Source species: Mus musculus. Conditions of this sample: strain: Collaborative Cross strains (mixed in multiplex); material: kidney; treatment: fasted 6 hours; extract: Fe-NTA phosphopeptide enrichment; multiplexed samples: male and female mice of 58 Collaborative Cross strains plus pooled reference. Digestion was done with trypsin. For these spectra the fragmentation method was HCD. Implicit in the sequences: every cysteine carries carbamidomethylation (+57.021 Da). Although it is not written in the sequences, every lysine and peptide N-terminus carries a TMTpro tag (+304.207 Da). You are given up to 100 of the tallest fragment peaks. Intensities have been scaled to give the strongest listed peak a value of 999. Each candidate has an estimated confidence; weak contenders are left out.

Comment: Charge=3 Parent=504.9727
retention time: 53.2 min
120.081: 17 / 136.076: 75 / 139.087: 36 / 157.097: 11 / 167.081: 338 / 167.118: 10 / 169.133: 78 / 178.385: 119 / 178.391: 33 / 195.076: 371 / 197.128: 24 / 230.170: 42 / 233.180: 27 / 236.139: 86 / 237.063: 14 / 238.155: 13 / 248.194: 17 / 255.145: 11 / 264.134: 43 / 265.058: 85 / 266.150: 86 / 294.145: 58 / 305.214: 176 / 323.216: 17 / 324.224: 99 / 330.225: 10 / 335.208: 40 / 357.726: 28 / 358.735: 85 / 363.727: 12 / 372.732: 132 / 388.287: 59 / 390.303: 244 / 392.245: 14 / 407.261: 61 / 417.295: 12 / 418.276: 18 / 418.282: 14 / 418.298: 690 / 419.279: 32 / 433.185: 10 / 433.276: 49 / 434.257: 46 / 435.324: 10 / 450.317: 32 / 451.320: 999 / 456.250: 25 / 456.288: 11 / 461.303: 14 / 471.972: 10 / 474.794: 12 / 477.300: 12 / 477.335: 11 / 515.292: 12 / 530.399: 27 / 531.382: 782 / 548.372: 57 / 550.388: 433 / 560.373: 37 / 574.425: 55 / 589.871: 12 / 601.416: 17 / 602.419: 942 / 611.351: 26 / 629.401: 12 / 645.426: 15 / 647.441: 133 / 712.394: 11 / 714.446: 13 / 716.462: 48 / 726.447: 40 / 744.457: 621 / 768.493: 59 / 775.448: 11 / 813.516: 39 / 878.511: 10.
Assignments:
* 451.320 = y1
* 602.419 = b3
* 531.382 = b2
* 418.298 = b1
* 550.388 = y2
* 390.303 = a1
* 305.214 = whole tag
* 647.441 = y3
* 324.224 = y3(2+)
* 265.058 = PS[Phospho] internal
* 358.735 = y4-H3PO4(2+)
* 169.133 = PV-CO internal
* 407.261 = y5-H3PO4(2+)
* 768.493 = b5-H3PO4
* 574.425 = a3
* 716.462 = y4-H3PO4
* 813.516 = y5-H3PO4
* 456.250 = y5(2+)
* 197.128 = PV internal
* 237.063 = PS[Phospho]-CO internal
Top hit: IIAPS[Phospho]PVK
How sure: firm, 99%
Molecular formula: C55[13C]14H120N11[15N]4O19P
Share of listed intensity explained: 63%
Cleavages seen: 6 of 7
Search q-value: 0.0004
From protein: Band 4.1-like protein 4A (Epb41l4a, P52963)
Observed mass: 1511.896 Da
Stretches of unproven order: P4-S5